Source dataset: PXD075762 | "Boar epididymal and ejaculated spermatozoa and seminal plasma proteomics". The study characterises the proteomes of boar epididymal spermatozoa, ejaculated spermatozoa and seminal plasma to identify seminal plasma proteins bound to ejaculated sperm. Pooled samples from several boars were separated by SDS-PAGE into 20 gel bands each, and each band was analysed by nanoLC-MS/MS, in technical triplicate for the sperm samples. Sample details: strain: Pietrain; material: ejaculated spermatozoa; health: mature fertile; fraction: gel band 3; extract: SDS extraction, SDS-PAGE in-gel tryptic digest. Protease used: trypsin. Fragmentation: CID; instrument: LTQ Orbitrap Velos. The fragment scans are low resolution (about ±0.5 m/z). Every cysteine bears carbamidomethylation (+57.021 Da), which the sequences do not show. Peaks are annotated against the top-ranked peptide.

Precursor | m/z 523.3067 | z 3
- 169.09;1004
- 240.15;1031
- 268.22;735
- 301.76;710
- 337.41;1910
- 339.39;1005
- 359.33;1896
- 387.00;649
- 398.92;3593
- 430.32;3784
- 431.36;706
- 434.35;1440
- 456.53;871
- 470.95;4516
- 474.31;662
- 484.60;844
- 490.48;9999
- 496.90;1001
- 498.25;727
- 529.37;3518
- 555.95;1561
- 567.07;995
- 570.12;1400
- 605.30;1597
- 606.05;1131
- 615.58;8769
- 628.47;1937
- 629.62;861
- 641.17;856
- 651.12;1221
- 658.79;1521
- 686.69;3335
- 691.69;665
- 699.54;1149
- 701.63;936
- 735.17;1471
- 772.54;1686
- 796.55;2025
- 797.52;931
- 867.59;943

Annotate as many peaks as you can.
359.33 y3
430.32 y4
529.37 y5
628.47 y6
699.54 y7
796.55 y8
398.92 y8²⁺
867.59 y9
498.25 y10²⁺
567.07 y11²⁺
615.58 y12²⁺
651.12 y13²⁺
686.69 y14²⁺
735.17 y15²⁺
490.48 y15³⁺
268.22 b3
339.39 b4
701.63 b7
772.54 b8
387.00 b8²⁺
470.95 b10²⁺
570.12 b12²⁺
605.30 b13²⁺
434.35 y9²⁺ or y13³⁺
431.36 y4 iso1
629.62 y6 iso1
797.52 y8 iso1

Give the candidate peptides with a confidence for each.
VPAAPHKAPAVVAPSR [99%]

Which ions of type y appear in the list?
y3, y4, y5, y6, y7, y8, y9, y10, y11, y12, y13, y14 and y15.

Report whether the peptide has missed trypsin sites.
Number missed: 1, directly after K7.

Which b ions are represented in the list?
b3, b4, b7, b8, b10, b12 and b13.

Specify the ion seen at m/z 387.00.
Peak m/z 387.00 -> b8²⁺: the first 8 residues (VPAAPHKA), charge 2+.